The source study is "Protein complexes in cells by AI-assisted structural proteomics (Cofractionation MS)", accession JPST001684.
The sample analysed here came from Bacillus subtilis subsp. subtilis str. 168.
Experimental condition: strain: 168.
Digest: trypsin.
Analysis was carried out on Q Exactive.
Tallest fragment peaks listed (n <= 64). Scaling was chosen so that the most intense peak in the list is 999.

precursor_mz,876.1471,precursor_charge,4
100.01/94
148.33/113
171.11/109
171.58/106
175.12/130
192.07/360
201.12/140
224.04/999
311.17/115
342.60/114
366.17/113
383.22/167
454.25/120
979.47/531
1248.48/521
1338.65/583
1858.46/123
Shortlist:
1. SADTHMDFDLDLAVSTSNENPVYYAQYAHAR, probability 60%
Fragment annotation: internal AV 171.11, y1 175.12, internal NPV 311.17, y3 383.22, y4 454.25, y8 979.47, b11 1248.48, y11 1338.65